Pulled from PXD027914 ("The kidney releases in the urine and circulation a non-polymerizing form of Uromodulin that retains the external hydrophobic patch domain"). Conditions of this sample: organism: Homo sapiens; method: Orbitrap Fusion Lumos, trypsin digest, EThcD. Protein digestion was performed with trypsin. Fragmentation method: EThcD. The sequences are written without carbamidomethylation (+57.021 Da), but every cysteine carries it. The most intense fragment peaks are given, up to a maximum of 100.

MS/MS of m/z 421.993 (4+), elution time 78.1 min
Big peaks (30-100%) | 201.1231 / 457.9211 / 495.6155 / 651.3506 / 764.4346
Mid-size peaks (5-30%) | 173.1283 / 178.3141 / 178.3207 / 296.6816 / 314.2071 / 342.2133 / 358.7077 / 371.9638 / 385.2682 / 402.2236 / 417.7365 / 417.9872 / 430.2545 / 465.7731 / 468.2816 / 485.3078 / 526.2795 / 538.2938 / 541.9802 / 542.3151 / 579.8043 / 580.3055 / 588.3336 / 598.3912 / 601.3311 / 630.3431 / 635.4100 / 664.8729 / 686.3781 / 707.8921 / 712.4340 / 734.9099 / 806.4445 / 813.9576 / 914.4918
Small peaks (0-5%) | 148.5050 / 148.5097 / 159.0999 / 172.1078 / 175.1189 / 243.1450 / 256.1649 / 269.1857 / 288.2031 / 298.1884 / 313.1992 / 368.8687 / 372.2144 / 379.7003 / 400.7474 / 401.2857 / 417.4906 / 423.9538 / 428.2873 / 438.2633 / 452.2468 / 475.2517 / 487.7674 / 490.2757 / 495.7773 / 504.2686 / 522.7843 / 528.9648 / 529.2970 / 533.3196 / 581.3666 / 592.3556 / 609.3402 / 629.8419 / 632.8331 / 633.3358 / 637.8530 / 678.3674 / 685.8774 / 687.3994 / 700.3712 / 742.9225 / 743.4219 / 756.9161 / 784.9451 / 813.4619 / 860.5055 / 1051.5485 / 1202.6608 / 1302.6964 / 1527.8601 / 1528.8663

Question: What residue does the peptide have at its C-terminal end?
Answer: Arginine, R.

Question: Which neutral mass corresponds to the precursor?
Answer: Subtract 1.00728 from the m/z and multiply the result by 4: 1683.943 Da.

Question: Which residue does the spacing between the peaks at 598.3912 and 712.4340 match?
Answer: The spacing comes out at 114.0428. That corresponds to asparagine (N), residue mass 114.0429.

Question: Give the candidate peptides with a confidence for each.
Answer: TVIPGLNDSHLHLIR
Probability: 99%

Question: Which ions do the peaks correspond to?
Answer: 175.1189 = y_1; 288.2031 = y_2; 401.2857 = y_3; 438.2633 = y_7^2; 495.7773 = y_8^2; 368.8687 = y_9^3; 609.3402 = y_10^2; 637.8530 = y_11^2; 686.3781 = y_12^2; 457.9211 = y_12^3; 742.9225 = y_13^2; 495.6155 = y_13^3; 371.9638 = y_13^4; 159.0999 = z_1; 385.2682 = z_3; 635.4100 = z_5; 430.2545 = z_7^2; 487.7674 = z_8^2; 601.3311 = z_10^2; 629.8419 = z_11^2; 678.3674 = z_12^2; 734.9099 = z_13^2; 490.2757 = z_13^3; 201.1231 = b_2; 314.2071 = b_3; 468.2816 = b_5; 581.3666 = b_6; 428.2873 = c_4; 485.3078 = c_5; 598.3912 = c_6; 712.4340 = c_7; 914.4918 = c_9; 1051.5485 = c_10; 526.2795 = c_10^2; 651.3506 = c_12^2; 707.8921 = c_13^2; 1527.8601 = c_14; 764.4346 = c_14^2; 860.5055 = z_7+H; 1202.6608 = z_10+H; 173.1283 = a_2; 417.4906 = precursor-H2O^4; 417.7365 = precursor-NH3^4; 372.2144 = y_13^4 isotope; 417.9872 = precursor-NH3^4 isotope; 630.3431 = z_11^2 isotope; 743.4219 = y_13^2 isotope; 1528.8663 = c_14 isotope